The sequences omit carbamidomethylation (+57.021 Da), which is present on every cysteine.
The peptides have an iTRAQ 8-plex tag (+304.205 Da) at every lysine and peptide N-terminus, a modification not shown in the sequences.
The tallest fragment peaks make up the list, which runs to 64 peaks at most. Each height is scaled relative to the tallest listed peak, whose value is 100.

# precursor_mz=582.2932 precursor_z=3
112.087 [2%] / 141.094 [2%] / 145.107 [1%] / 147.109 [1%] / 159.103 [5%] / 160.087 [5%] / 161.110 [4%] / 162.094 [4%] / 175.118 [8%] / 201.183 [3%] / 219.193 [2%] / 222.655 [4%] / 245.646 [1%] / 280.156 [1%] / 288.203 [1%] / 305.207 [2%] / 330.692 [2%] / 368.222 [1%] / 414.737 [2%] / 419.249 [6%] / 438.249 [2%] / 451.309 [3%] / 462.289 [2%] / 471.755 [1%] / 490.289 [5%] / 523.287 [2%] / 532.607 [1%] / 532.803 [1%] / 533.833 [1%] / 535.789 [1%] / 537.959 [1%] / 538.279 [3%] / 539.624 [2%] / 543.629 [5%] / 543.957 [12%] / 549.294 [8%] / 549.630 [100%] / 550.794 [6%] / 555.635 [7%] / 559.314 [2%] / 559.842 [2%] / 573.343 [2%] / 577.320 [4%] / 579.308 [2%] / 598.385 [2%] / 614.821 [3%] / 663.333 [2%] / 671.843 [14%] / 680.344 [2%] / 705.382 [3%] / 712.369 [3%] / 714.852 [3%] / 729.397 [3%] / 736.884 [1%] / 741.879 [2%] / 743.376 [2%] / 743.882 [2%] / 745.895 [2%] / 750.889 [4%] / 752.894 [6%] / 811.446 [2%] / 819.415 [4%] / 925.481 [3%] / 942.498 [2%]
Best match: NASQNVS(+79.97)SERLR (confidence 80%); else NASQNVSS(+79.97)ERLR (confidence 20%)
These differ only in where the modification sits.
Precursor neutral mass: 1743.858 Da
Fragment annotation (best match):
y1: 175.118
y2: 288.203
y3^2: 222.655
y4: 573.343
y5^2: 330.692
b1: 419.249
b2: 490.289
b3: 577.320
b4: 705.382
b5: 819.415
y6-H3PO4: 729.397
y7-H3PO4^2: 414.737
y8-H3PO4: 942.498
y8-H3PO4^2: 471.755
y9-H3PO4^2: 535.789
y10-H3PO4^2: 579.308
y11-H3PO4^2: 614.821
b3-H2O: 559.314
b10-H3PO4^2: 680.344
b11-H3PO4^2: 736.884
a2: 462.289
p-H3PO4^3: 549.630
immonium R-NH3: 112.087
intact tag: 305.207

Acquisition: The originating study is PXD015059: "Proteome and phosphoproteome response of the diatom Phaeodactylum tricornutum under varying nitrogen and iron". organism=Phaeodactylum tricornutum. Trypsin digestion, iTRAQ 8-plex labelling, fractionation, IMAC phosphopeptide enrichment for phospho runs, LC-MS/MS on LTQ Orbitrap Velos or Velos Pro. Conditions of this sample: material: cells; fraction: fraction 2. The mass spectrometer was LTQ Orbitrap Velos.